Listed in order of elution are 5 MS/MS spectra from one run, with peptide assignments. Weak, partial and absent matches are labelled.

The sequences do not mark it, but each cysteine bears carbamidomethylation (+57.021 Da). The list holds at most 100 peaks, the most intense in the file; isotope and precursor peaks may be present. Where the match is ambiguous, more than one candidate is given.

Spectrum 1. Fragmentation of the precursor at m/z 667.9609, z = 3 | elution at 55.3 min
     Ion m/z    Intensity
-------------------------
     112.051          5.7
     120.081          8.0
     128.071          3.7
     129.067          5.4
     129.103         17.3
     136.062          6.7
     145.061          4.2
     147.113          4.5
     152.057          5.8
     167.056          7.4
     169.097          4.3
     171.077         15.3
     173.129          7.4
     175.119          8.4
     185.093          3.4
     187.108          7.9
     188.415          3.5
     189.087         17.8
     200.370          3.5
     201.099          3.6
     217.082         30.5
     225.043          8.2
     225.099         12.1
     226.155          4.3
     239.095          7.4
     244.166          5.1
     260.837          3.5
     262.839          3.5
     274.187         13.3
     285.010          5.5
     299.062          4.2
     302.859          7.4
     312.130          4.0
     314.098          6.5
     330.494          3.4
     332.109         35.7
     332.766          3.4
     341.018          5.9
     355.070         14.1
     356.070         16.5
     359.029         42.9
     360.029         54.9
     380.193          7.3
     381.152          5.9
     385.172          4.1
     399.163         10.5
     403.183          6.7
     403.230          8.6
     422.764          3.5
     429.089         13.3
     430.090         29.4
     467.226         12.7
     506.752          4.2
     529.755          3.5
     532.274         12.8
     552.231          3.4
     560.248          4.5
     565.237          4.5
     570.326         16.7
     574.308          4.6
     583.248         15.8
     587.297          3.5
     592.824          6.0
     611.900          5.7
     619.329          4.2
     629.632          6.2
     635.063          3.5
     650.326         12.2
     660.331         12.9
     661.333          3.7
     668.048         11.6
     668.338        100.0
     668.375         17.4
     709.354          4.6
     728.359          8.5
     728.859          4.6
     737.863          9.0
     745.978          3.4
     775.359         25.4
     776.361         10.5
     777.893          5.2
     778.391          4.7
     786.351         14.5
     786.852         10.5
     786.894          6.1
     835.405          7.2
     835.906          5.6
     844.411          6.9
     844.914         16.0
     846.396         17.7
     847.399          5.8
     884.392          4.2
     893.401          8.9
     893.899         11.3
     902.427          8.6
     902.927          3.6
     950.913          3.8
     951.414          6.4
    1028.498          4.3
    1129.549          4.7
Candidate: TDDVSEKTS[Phospho]LADQEEVR
Estimated confidence: 0.90
Close rivals: TDDVSEKT[Phospho]SLADQEEVR, 0.10
PTMs: phosphorylation on S9
Calculated monoisotopic mass: 2000.8576 Da
Error: +1.6 ppm
Order not shown by the fragments: S5-L10, A11-D12
Interpreted peaks, assuming the first:
y1	175.12
a2	189.09
b2	217.08
y2	274.19
b3-H2O	314.10
b3	332.11
y3	403.23
b10-H3PO4 2+	529.76
y4	532.27
y5	660.33
y5 iso1	661.33
y13 2+	786.35
y13 2+ iso1	786.85
y14-H3PO4 2+	786.89
y15-H3PO4 2+	844.41
y7	846.40
y7 iso1	847.40
y15-H2O 2+	884.39
y15 2+	893.40
y15 2+ iso1	893.90
y16 2+	950.91
y16 2+ iso1	951.41
y9-H3PO4	1028.50

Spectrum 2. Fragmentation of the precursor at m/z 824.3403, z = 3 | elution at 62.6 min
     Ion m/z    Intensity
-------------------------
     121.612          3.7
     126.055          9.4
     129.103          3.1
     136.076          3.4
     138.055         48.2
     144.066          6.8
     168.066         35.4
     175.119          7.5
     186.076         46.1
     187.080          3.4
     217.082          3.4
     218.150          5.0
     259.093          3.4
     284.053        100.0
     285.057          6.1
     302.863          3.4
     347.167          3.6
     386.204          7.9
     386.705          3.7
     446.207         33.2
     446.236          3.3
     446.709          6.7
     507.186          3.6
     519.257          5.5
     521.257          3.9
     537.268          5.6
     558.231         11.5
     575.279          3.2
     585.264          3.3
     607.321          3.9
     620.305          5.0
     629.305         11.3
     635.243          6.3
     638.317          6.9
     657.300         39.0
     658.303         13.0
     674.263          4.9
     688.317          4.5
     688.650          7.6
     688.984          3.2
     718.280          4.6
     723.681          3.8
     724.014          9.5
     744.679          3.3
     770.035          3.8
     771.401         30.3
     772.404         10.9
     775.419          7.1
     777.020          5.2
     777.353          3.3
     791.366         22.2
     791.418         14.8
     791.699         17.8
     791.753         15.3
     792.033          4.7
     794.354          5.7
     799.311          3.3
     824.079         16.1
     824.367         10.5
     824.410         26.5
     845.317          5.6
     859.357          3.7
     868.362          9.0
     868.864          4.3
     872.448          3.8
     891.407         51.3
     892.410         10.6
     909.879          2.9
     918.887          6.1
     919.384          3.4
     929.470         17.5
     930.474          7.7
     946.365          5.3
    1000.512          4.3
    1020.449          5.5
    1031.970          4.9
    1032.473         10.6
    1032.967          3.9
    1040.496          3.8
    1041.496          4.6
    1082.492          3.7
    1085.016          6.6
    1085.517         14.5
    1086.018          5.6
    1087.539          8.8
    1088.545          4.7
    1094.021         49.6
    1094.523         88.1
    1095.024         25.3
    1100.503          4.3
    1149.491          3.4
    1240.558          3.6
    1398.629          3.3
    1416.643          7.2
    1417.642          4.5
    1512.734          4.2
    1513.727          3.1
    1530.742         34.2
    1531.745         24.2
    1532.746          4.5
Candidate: ES[Phospho]PLQTPTEDGSEEPGSETSDAK
Estimated confidence: 0.98
PTMs: phosphorylation on S2
Calculated monoisotopic mass: 2469.9908 Da
Error: +3.3 ppm
Order not shown by the fragments: E1-L4, P7-S12, G16-E18, T19-D21, A22-K23
Interpreted peaks:
y1-H2O	129.10
y2	218.15
y9 2+	446.21
y9 2+ iso1	446.71
b4	507.19
y5	521.26
b5-H3PO4	537.27
b5	635.24
b6-H3PO4	638.32
b6-H2O	718.28
y8	794.35
y17-H2O 2+	859.36
y17 2+	868.36
y17 2+ iso1	868.86
y9	891.41
y9 iso1	892.41
y18-H2O 2+	909.88
y18 2+	918.89
y18 2+ iso1	919.38
y10	1020.45
y11	1149.49

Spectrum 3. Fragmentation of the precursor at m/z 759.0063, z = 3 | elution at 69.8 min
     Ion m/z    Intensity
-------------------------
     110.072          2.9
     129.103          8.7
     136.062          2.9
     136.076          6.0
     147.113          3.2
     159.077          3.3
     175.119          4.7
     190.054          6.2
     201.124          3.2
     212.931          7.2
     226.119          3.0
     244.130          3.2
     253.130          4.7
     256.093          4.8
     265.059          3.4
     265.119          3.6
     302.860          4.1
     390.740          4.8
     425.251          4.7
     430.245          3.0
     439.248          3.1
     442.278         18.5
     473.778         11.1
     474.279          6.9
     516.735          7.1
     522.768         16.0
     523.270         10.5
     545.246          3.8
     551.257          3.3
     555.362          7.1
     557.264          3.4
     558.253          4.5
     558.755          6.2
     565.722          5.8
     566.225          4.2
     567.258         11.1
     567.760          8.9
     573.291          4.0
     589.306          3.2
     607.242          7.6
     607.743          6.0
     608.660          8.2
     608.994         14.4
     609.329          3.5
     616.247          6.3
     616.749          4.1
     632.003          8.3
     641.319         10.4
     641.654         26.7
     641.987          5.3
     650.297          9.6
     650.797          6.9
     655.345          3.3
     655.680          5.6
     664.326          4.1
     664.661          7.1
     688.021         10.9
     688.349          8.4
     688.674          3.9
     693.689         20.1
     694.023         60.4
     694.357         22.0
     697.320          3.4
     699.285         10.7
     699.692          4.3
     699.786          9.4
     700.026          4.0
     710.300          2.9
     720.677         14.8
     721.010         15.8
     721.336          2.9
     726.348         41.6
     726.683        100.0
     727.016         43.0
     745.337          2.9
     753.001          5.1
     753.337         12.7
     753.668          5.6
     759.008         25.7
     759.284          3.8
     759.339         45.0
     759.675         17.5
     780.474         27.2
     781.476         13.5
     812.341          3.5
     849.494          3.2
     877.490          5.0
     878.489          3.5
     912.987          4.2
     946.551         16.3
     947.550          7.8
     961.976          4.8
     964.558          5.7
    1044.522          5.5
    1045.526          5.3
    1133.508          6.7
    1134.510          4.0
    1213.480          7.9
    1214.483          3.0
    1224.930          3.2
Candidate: DAS[Phospho]PGRGSHGQTPS[Phospho]PGALPLGR
Estimated confidence: 0.90
PTMs: phosphorylation on S3 and phosphorylation on S14
Calculated monoisotopic mass: 2273.9944 Da
Error: +1.2 ppm
Order not shown by the fragments: D1-S3, P4-Q11, P13-S14, P15-A17, P19-G21
Interpreted peaks:
immonium H	110.07
a2	159.08
y1	175.12
internal PGA	226.12
b3-H3PO4	256.09
y8 2+	390.74
y4-NH3	425.25
y4	442.28
y10-H3PO4 2+	473.78
y10-H3PO4 2+ iso1	474.28
b11-H3PO4 2+	516.74
y10 2+	522.77
y10 2+ iso1	523.27
y5	555.36
b11 2+	565.72
b11 2+ iso1	566.23
b12-H3PO4 2+	567.26
b12-H3PO4 2+ iso1	567.76
y11 2+	573.29
b12-H2O 2+	607.24
b12-H2O 2+ iso1	607.74
b12 2+	616.25
b12 2+ iso1	616.75
y19 3+	641.32
b14-H3PO4 2+	699.29
b14-H3PO4 2+ iso1	699.79
p-H3PO4 3+	726.35
p-H3PO4 3+ iso1	726.68
p-H3PO4 3+ iso2	727.02
p-H2O 3+	753.00
p-NH3 3+	753.34
p-NH3 3+ iso1	753.67
p 3+	759.01
p 3+ iso1	759.34
p 3+ iso2	759.68
y8	780.47
y8 iso1	781.48
y9-H3PO4	849.49
y10-H3PO4	946.55
y10-H3PO4 iso1	947.55
y10	1044.52
y10 iso1	1045.53
b12-H3PO4	1133.51
b12-H3PO4 iso1	1134.51
b12-H2O	1213.48
b12-H2O iso1	1214.48

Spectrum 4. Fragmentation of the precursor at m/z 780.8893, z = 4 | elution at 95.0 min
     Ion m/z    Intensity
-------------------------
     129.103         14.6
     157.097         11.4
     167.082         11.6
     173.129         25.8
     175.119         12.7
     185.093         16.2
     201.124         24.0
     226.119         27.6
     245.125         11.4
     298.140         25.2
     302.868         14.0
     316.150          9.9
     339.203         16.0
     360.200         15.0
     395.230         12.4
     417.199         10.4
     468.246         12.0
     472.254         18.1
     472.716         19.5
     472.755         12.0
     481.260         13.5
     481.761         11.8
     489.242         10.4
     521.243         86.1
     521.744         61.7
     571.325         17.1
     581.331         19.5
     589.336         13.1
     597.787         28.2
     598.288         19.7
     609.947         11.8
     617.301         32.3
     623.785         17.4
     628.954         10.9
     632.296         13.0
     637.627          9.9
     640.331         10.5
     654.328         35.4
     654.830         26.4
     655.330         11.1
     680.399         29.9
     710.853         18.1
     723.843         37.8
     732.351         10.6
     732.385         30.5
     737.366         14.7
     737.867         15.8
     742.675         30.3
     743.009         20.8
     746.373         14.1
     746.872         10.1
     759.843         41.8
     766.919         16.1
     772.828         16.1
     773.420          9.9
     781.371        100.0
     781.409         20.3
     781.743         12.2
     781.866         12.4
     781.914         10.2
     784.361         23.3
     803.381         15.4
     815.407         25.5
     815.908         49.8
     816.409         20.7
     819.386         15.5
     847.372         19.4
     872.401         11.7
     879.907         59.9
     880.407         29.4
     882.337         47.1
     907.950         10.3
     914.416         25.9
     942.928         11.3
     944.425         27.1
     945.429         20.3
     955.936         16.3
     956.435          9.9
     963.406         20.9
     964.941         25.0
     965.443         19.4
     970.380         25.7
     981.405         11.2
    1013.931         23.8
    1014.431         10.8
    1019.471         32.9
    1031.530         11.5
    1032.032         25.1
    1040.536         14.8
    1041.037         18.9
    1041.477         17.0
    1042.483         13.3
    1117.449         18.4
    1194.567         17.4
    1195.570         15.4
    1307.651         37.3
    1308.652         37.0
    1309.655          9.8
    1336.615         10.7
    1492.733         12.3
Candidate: VKEVHDELEDLPSPPPPLSPPPTTS[Phospho]PHK
Estimated confidence: 0.75
Close rivals: VKEVHDELEDLPSPPPPLSPPPTT[Phospho]SPHK, 0.10; VKEVHDELEDLPSPPPPLSPPPT[Phospho]TSPHK, 0.05
Interpreted peaks, assuming the first:
y1-H2O	129.10
b3-H2O	339.20
internal LPSP	395.23
y9-H3PO4 2+	472.25
y8 2+	472.72
y9-H3PO4 2+ iso1	472.76
y9 2+	521.24
y9 2+ iso1	521.74
internal PPPPLS	589.34
b10 2+	597.79
b10 2+ iso1	598.29
b11 2+	654.33
b11 2+ iso1	654.83
b11 2+ iso2	655.33
b13-H2O 2+	737.37
b13-H2O 2+ iso1	737.87
b13 2+	746.37
b13 2+ iso1	746.87
y15 2+	815.41
y15 2+ iso1	815.91
y15 2+ iso2	816.41
y7	847.37
y8	944.43
y8 iso1	945.43
b19-H2O 2+	1031.53
b19-H2O 2+ iso1	1032.03
b19 2+	1040.54
b19 2+ iso1	1041.04
y9	1041.48
y9 iso1	1042.48
b10	1194.57
b10 iso1	1195.57
b11	1307.65
b11 iso1	1308.65
b11 iso2	1309.66

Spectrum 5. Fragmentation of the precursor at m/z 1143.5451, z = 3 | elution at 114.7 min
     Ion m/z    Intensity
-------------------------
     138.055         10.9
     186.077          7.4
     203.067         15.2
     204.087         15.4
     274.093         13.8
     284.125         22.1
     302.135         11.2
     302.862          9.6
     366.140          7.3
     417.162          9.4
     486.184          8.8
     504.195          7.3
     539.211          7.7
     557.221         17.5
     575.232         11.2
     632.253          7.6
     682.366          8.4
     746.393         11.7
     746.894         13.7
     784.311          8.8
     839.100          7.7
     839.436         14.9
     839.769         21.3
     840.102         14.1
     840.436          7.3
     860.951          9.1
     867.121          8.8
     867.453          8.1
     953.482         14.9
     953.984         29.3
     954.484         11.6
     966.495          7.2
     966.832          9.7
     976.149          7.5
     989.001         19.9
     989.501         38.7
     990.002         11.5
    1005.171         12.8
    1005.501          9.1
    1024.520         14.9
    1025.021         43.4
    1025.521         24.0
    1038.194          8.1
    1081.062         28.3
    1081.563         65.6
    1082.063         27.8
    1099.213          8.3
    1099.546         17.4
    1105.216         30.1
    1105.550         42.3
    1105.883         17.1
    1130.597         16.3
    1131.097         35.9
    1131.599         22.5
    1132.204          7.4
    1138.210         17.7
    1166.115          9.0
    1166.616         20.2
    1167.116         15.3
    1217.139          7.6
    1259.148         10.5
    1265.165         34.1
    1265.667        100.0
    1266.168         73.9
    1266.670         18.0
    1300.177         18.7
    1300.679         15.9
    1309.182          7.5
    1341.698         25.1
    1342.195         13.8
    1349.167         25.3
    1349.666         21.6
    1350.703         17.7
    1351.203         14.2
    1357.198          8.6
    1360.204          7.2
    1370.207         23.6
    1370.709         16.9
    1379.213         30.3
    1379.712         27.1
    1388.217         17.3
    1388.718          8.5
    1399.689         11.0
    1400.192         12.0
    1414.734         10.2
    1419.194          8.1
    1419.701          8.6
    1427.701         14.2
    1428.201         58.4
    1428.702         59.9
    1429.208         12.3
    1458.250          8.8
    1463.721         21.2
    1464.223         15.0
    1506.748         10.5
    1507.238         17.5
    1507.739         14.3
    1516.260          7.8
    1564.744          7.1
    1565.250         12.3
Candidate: DSVDSAGTS[Phospho]PTAVLAAGEEVGAGGGPGGGRPGAGTPLR
Estimated confidence: 0.98
PTMs: phosphorylation on S9
Calculated monoisotopic mass: 3427.6005 Da
Error: +3.8 ppm
Order not shown by the fragments: D1-S2, T8-S9, P10-T11, G17-V20, G21-A22, G23-R38
Interpreted peaks:
b2	203.07
b3-H2O	284.13
b3	302.14
b4	417.16
b5-H2O	486.18
b5	504.20
b6-H2O	557.22
b6	575.23
b7	632.25
y16 2+	682.37
y18 2+	746.39
y18 2+ iso1	746.89
y22 2+	953.48
y22 2+ iso1	953.98
y22 2+ iso2	954.48
y23 2+	989.00
y23 2+ iso1	989.50
y23 2+ iso2	990.00
y24 2+	1024.52
y25 2+	1081.06
y25 2+ iso1	1081.56
y25 2+ iso2	1082.06
y26 2+	1130.60
y26 2+ iso1	1131.10
y26 2+ iso2	1131.60
y27 2+	1166.12
y27 2+ iso1	1166.62
y27 2+ iso2	1167.12
y29 2+	1265.17
y29 2+ iso1	1265.67
y29 2+ iso2	1266.17
y29 2+ iso3	1266.67
y32-NH3 2+	1419.19
y32-NH3 2+ iso1	1419.70
y32 2+	1427.70

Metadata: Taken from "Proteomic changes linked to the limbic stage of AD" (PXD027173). Origin (species): Homo sapiens. Recorded for this sample: material: brain tissue, entorhinal cortex; clinical group: Alzheimer's disease (Braak stage III-IV); extract: Fe(III)-IMAC phosphopeptide enrichment. The protease here was trypsin. Run on Q Exactive HF, fragmented with HCD.